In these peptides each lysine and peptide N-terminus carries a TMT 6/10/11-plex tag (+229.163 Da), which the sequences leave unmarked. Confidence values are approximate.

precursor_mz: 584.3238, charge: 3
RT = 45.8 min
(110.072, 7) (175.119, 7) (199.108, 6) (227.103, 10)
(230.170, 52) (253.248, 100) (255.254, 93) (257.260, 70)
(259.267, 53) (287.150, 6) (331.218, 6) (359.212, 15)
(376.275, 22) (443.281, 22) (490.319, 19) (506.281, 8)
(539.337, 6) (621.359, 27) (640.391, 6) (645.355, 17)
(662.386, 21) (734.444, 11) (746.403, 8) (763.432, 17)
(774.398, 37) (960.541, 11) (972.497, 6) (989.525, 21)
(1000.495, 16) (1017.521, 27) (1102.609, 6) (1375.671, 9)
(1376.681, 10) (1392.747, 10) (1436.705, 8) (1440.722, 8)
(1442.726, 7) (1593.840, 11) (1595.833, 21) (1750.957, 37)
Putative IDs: {"EFREPEIMNK": "secure, 99%"}
Formula: C72[13C]8H129N17[15N]2O22S
Calculated mass: 1749.9489 Da
Precursor error: +0.4 ppm
Intensity explained: 42%
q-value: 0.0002
Protein's organism: Pisum sativum
Order taken from the database: P5-E6
Assignments: intact tag (230.17), a1+ (331.22), b1+ (359.21), y1+ (376.28), y2+ (490.32), b2+ (506.28), y3+ (621.36), b3-NH3+ (645.36), b3+ (662.39), y4+ (734.44), b4-NH3+ (774.40), y6+ (960.54), a6+ (989.53), b6-NH3+ (1000.50), b6+ (1017.52), y9+ (1392.75), prec+ (1750.96)

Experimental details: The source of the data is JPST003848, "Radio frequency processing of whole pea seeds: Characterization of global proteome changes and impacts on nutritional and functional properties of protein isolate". The sample was taken from Lathyrus oleraceus subsp. oleraceus. Experimental condition: material: seed protein isolate. Digestion enzyme: trypsin. Measurements were performed with Q Exactive as the instrument.